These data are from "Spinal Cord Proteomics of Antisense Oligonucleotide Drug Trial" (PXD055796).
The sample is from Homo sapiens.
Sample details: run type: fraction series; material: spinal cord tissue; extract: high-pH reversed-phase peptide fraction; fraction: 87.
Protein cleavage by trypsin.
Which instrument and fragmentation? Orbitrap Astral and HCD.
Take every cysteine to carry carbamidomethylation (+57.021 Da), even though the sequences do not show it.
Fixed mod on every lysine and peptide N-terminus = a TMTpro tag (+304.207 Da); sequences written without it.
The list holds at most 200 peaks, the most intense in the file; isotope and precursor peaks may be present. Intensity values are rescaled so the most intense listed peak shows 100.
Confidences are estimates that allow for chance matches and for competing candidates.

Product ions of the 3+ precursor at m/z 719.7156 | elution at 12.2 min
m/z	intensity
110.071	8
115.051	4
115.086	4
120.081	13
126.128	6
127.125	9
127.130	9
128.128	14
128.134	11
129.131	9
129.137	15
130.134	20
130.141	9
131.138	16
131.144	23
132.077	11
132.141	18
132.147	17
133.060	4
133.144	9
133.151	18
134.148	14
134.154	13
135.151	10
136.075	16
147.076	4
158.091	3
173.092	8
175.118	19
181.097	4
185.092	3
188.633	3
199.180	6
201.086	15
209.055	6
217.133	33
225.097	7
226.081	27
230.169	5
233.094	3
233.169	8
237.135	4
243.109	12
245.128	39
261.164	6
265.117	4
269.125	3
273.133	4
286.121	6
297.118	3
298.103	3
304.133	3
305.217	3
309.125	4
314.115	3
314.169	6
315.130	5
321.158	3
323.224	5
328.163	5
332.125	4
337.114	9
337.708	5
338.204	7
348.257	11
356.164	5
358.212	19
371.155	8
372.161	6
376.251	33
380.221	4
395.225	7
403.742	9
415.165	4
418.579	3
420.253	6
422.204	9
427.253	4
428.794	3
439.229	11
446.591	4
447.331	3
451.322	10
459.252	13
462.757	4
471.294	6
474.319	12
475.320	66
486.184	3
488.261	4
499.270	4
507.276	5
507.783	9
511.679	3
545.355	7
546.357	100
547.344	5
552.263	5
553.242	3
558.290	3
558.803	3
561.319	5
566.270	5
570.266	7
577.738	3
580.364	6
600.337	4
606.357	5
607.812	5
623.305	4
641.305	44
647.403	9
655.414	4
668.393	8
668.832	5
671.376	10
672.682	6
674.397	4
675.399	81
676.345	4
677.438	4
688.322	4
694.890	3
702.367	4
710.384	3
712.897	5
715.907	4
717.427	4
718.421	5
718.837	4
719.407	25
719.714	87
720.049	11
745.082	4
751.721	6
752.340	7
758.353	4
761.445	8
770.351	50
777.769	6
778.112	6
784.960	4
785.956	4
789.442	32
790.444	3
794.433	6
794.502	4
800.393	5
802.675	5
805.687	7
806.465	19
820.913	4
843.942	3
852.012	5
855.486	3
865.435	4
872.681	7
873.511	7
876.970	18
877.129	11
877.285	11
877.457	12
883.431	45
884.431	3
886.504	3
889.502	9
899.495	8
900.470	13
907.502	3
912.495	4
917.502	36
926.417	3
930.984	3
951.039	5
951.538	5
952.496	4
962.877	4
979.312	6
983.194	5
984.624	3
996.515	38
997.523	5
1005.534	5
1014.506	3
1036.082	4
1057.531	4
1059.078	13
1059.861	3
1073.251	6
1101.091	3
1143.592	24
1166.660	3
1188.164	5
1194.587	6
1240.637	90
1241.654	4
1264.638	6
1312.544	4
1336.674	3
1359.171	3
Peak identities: 175.12 (y1+), 439.23 (y3+), 570.27 (y4+), 641.31 (y5+), 321.16 (y5++), 770.35 (y6+), 883.43 (y7+), 996.52 (y8+), 1143.59 (y9+), 1240.64 (y10+), 376.25 (b1+), 475.32 (b2+), 546.36 (b3+), 675.40 (b4+), 789.44 (b5+), 917.50 (b6+), 158.09 (y1-NH3+), 422.20 (y3-NH3+), 552.26 (y4-H2O+), 553.24 (y4-NH3+), 752.34 (y6-H2O+), 676.35 (y11-NH3++), 899.50 (b6-H2O+), 900.47 (b6-NH3+), 348.26 (a1+), 447.33 (a2+), 647.40 (a4+), 761.45 (a5+), 889.50 (a6+), 719.71 (parent+++), 173.09 (int. AE-CO), 201.09 (int. AE), 217.13 (int. PF-CO), 233.09 (int. MT), 243.11 (int. NQ), 245.13 (int. PF), 265.12 (int. TY), 286.12 (int. AMT-H2O), 297.12 (int. AEN-H2O), 304.13 (int. AMT), 314.12 (int. EAM-H2O), 314.17 (int. IEA), 315.13 (int. AEN), 332.13 (int. EAM), 358.21 (int. PFL), 427.25 (int. LIEA), 471.29 (int. PFLI), 600.34 (int. PFLIE), 671.38 (int. PFLIEA), 120.08 (imm F), 136.08 (imm Y), 126.13 (tag reporter), 127.13 (tag reporter), 127.13 (tag reporter), 128.13 (tag reporter), 128.13 (tag reporter), 129.13 (tag reporter), 129.14 (tag reporter), 130.13 (tag reporter), 130.14 (tag reporter), 131.14 (tag reporter), 131.14 (tag reporter), 132.14 (tag reporter), 132.15 (tag reporter), 133.14 (tag reporter), 133.15 (tag reporter), 134.15 (tag reporter), 134.15 (tag reporter), 135.15 (tag reporter), 720.05 (parent+++ 13C), 790.44 (b5+ 13C), 884.43 (y7+ 13C), 997.52 (y8+ 13C)
Leading candidate: AVAENQPFLIEAMTYR - 99%
PTMs: only the fixed ones | Calculated mass: 2156.1261 Da | Precursor error: -0.5 ppm | Explained intensity: 65% | Backbone bonds with an ion: 14 of 15 | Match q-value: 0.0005 | Source protein: 2-oxoisovalerate dehydrogenase subunit alpha, mitochondrial (BCKDHA, P12694) | Protein positions: 317-332 | Species: Homo sapiens | Measured neutral mass: 2156.125 Da